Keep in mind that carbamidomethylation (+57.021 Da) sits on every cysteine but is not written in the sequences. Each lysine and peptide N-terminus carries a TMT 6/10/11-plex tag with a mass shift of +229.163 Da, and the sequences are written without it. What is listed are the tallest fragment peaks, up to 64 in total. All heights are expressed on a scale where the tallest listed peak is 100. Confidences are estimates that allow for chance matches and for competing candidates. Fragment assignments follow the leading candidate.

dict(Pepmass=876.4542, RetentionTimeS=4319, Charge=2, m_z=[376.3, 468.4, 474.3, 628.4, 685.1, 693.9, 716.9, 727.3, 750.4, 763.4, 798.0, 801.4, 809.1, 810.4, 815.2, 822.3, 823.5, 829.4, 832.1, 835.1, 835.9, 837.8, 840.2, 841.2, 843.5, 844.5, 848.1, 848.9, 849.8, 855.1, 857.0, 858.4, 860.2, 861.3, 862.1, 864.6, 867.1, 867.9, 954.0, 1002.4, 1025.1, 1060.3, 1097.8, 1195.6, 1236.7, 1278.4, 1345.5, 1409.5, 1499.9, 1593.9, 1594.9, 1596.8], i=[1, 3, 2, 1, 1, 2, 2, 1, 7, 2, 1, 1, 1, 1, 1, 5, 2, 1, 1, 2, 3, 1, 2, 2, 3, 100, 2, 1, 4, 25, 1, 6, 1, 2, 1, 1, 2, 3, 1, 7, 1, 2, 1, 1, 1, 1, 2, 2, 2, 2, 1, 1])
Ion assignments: 468.4 y8(2+)
Hits:
#1 IMGGASANEM(ox)LLSGR (85%)
#2 none of these (15%)
Monoisotopic mass: 1750.8909 Da
Precursor mass error: +1.7 ppm
Share of listed intensity explained: 1%
Cleavages seen: 1 of 14
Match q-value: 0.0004
Measured neutral mass: 1750.894 Da

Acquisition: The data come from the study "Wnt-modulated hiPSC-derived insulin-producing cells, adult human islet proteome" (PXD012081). The biological source of the sample is Homo sapiens. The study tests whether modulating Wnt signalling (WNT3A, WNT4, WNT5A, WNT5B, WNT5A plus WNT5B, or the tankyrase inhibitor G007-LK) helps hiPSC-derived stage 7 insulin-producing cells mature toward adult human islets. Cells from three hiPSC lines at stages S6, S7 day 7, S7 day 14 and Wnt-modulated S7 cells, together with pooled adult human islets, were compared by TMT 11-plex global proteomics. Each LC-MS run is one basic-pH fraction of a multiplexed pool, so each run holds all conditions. Experimental condition: run type: fraction series; material: hiPSC-derived pancreatic endocrine cells and adult pancreatic islets (mixed in TMT pool); extract: basic pH reversed-phase peptide fraction. The digest was prepared with trypsin. Note that the data were acquired on Orbitrap Fusion with CID fragmentation. Fragment tolerance: 0.5 m/z.